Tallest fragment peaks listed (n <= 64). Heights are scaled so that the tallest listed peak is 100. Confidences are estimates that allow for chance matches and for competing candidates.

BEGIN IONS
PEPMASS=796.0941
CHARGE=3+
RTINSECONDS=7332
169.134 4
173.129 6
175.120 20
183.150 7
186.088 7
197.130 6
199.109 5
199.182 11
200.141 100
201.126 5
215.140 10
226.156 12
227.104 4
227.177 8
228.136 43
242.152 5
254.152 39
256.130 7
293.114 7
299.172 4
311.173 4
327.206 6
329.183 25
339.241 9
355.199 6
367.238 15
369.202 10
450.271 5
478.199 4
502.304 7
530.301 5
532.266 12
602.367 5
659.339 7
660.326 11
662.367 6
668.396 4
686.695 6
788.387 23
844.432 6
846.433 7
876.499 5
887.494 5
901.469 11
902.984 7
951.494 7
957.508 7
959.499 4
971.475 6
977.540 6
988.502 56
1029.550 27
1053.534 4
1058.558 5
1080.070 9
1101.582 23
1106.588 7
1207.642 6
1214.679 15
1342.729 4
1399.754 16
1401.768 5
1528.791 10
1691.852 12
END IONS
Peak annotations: 175.120 -> y1, 369.202 -> y3, 532.266 -> y4, 660.326 -> y5, 788.387 -> y6, 901.469 -> y7, 988.502 -> y8, 1101.582 -> y9, 1214.679 -> y10, 1342.729 -> y11, 1399.754 -> y12, 1528.791 -> y13, 1691.852 -> y14, 846.433 -> y14 2+, 902.984 -> y15 2+, 1029.550 -> y18 2+, 1080.070 -> y19 2+, 228.136 -> b2, 329.183 -> b3, 1106.588 -> b20 2+, 971.475 -> y8-NH3, 311.173 -> b3-H2O, 200.141 -> a2, 173.129 -> internal IS-CO, 186.088 -> internal GQ, 197.130 -> internal LT-H2O, 199.109 -> internal TP, 199.182 -> internal LI-CO, 201.126 -> internal IS, 215.140 -> internal LT, 227.177 -> internal LI, 242.152 -> internal QL, 254.152 -> internal PGV, 256.130 -> internal TPG, 293.114 -> internal YE, 299.172 -> internal GQL, 355.199 -> internal TPGV, 367.238 -> internal PGVI, 478.199 -> internal YEGQ, 530.301 -> internal PGVIY, 659.339 -> internal PGVIYE
Rank 1: [+57.0215]-GLTPGVIYEGQLISIQQYGHR
Match confidence: moderate

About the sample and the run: The material is from Mus musculus. The protease used was trypsin. Source instrument: Q Exactive.